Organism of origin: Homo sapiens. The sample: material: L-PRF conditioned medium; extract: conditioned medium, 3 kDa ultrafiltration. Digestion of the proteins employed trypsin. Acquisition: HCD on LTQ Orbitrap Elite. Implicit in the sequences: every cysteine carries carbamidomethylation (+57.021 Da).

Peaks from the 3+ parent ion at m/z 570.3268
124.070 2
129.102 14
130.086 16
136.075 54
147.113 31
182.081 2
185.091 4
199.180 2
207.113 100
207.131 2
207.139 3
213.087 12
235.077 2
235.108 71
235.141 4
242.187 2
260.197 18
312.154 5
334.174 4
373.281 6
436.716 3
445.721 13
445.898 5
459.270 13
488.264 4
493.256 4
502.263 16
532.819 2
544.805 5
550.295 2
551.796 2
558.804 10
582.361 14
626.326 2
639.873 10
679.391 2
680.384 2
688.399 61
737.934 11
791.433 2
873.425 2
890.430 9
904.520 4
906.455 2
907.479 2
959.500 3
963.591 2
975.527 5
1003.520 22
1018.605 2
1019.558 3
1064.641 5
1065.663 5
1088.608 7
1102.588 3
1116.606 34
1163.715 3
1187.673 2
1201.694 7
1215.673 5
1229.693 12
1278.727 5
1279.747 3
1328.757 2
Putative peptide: AYVPDVTGRYTILIK 99%
Modified residues: none; Error: +1.5 ppm; Matched intensity: 69%; Backbone bonds with an ion: 10 of 14; Organism: Homo sapiens; Neutral mass: 1707.959 Da; Termini: one end was not made by the enzyme
Fragment assignments: 147.113 (y1), 260.197 (y2), 373.281 (y3), 963.591 (y8), 1064.641 (y9), 532.819 (y9(2+)), 1163.715 (y10), 582.361 (y10(2+)), 1278.727 (y11), 639.873 (y11(2+)), 688.399 (y12(2+)), 459.270 (y12(3+)), 737.934 (y13(2+)), 235.108 (b2), 334.174 (b3), 959.500 (b9), 129.102 (y1-H2O), 130.086 (y1-NH3), 242.187 (y2-H2O), 679.391 (y12-H2O(2+)), 207.113 (a2), 185.091 (internal PD-CO), 213.087 (internal PD), 312.154 (internal VPD), 626.326 (internal PDVTGR), 136.075 (immonium Y)